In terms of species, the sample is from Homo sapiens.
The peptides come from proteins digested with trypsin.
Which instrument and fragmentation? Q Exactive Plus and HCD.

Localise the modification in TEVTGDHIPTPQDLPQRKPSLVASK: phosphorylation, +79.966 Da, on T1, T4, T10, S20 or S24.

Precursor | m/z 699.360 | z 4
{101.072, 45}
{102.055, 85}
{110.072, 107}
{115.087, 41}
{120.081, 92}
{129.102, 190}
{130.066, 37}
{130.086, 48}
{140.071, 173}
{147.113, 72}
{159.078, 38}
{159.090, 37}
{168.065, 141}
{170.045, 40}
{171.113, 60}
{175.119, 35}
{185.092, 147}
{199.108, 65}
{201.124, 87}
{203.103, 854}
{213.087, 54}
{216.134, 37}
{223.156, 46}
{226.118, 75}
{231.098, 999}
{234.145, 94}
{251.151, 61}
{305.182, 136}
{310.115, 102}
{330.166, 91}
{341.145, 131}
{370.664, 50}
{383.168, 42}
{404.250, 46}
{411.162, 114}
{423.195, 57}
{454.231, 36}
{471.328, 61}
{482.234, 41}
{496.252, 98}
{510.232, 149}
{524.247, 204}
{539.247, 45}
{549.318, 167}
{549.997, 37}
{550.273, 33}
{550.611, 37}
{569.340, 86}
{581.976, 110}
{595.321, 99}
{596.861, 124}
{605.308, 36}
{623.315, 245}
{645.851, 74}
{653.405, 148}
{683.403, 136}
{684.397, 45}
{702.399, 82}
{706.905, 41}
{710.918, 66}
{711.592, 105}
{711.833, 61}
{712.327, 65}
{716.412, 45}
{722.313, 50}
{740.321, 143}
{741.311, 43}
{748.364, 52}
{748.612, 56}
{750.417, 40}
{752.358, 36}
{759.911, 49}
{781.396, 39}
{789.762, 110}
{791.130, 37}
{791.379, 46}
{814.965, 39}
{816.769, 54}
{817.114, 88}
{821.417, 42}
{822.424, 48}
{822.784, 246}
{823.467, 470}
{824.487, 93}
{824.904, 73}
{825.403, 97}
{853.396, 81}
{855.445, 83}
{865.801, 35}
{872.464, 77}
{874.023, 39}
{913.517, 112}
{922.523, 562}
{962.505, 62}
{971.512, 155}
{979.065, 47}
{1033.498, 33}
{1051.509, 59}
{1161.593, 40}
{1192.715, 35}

Localized to S20: TEVTGDHIPTPQDLPQRKPS(ph)LVASK. When tested against y2 at 234.145, y3 at 305.182 and y4 at 404.250, the placement at S20 holds and the placement at S24 does not. Looking at y15³⁺ at 581.976, y12²⁺ at 702.399 and y15²⁺ at 872.464, the match is with S20, not with T10. S20, not T4, is consistent with y15³⁺ at 581.976, b7 at 740.321 and y17²⁺ at 971.512.

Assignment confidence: 0.99
Fragment matches: b2 = 231.098, a2 = 203.103, y17-H3PO4²⁺ = 922.523, y15-H3PO4²⁺ = 823.467, y1-H2O = 129.102, y17²⁺ = 971.512, y12-H3PO4²⁺ = 653.405, b7 = 740.321, y7-H3PO4 = 683.403, y3 = 305.182, int PQD = 341.145, y11-H3PO4²⁺ = 596.861, int TGDH = 411.162, y15³⁺ = 581.976, H immonium = 110.072, int GDH = 310.115, y2 = 234.145, b3 = 330.166, int VT = 201.124, E immonium = 102.055, y23³⁺ = 855.445, y12²⁺ = 702.399, b8 = 853.396, y15²⁺ = 872.464, int PQ = 226.118, y11²⁺ = 645.851, y1 = 147.113, y13-H3PO4²⁺ = 710.918, a7 = 712.327, int PT = 199.108, y17-H2O²⁺ = 962.505, int HI = 251.151, int VA = 171.113, b10 = 1051.509, b2-H2O = 213.087, b7²⁺ = 370.664, b7-H2O = 722.313, y13²⁺ = 759.911, y22³⁺ = 822.424, y1-NH3 = 130.086, y18-H3PO4²⁺ = 979.065, y4 = 404.250, int HI-CO = 223.156, Q immonium = 101.072, int PTPQD = 539.247, int TG = 159.078, y2-H2O = 216.134, int PQDL = 454.231, y11-H3PO4 = 1192.715, b10-H2O = 1033.498